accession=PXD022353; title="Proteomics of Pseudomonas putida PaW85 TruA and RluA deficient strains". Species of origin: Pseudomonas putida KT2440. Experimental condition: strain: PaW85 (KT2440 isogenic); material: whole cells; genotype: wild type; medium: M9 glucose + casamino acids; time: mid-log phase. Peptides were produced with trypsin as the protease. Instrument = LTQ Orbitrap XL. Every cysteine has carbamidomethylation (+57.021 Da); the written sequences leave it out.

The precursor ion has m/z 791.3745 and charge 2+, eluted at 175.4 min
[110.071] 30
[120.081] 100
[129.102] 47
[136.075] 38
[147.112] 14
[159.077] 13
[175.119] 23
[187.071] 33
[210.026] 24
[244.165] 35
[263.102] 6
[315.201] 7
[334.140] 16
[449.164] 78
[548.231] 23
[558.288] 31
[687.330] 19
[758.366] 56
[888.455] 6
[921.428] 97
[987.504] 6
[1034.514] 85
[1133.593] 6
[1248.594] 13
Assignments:
- y1 +K, 147.112
- y2 +P, 244.165
- y3 +A, 315.201
- y6 +GAD, 558.288
- y7 +E, 687.330
- y8 +A, 758.366
- y9 +Y, 921.428
- y10 +L, 1034.514
- y11 +V, 1133.593
- y12 +D, 1248.594
- b2 +DA, 187.071
- b3 +F, 334.140
- b4 +D, 449.164
- b5 +V, 548.231
- y1-H2O, 129.102
- a2, 159.077
- internal-FD, 263.102
- immonium F, 120.081
- immonium Y, 136.075
Plausible peptides:
1. DAFDVLYAEGADAPK	confident, 99%
Mods: none
Calculated monoisotopic mass: 1580.7359 Da
Share of listed intensity explained: 89%
Backbone bonds with an ion: 11 of 14
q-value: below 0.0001
Protein: Allantoinase (puuE, Q88F13)
Residues: 238-252
Taxon: Pseudomonas putida
Order not shown by the fragments: D1-A2, G10-D12